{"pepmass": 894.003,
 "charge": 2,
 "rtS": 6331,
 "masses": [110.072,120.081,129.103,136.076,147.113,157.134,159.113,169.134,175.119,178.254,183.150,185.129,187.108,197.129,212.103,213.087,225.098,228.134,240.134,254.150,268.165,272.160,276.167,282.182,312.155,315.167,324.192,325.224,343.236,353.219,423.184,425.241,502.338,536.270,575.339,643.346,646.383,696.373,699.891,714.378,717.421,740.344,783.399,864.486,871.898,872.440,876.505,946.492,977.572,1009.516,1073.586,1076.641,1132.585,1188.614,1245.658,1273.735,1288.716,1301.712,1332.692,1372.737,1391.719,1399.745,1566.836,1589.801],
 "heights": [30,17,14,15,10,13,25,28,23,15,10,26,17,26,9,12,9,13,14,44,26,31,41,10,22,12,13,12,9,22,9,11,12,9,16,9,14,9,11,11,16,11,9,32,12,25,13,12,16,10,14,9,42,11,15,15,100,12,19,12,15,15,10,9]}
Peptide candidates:
1. LASVQPDVIFAASLLDK 0.99
Elemental formula: C82H135N19O25
Monoisotopic mass: 1785.9877 Da
Bonds covered: 10 of 16
Protein: Periplasmic binding protein (Moth_1466, Q2RIG3)
Protein's organism: Moorella thermoacetica
Observed mass: 1785.991 Da
Order not fixed by the main ion series: L1-A2, V4-Q5, P6-D7, S13-D16
Peak labels: immonium F 120.081 | y1-H2O+ 129.103 | y1+ 147.113 | a2+ 157.134 | b2+ 185.129 | b3-H2O+ 254.150 | b3+ 272.160 | int. PDV 312.155 | int. SVQ 315.167 | b4-H2O+ 353.219 | int. PDVI 425.241 | y5+ 575.339 | int. PDVIFA 643.346 | y6+ 646.383 | y13-H2O++ 699.891 | y7+ 717.421 | y8+ 864.486 | y9+ 977.572 | y10+ 1076.641 | y12+ 1288.716 | y13-NH3+ 1399.745

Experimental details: The analysed material came from Moorella thermoacetica ATCC 39073. The sample: strain: ATCC 39073. Enzymatic digestion was performed using trypsin. How were the spectra acquired? On Orbitrap Fusion Lumos, using HCD.